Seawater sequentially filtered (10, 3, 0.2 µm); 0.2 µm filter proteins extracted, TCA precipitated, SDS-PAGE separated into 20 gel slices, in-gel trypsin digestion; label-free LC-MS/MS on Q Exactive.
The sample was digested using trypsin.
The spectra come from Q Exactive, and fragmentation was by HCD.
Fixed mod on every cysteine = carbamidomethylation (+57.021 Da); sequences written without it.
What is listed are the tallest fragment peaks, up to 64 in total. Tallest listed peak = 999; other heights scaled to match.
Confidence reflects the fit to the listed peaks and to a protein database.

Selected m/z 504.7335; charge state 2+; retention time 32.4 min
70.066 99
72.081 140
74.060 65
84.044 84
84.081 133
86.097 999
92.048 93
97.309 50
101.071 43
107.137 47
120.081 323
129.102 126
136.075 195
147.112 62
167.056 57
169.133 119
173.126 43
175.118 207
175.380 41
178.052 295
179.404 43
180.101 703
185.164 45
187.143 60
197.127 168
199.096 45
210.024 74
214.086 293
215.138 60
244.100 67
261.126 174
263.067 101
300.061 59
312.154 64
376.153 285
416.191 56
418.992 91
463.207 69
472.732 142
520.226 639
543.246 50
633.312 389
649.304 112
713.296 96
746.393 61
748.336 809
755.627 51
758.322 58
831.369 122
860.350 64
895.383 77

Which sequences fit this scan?
1. LM[+15.9949]DIGCQR: 0.99

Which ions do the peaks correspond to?
175.118 y1, 463.207 y3, 520.226 y4, 633.312 y5, 748.336 y6, 895.383 y7, 261.126 b2, 376.153 b3, 197.127 b2-CH4SO, 312.154 b3-CH4SO, 472.732 parent-CH4SO 2+, 263.067 int M[+15.9949]D, 84.044 immonium Q-NH3, 86.097 immonium L/I, 101.071 immonium Q

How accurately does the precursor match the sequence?
Calculated m/z 504.7337 implies an error of -0.4 ppm.

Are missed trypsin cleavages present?
It has none.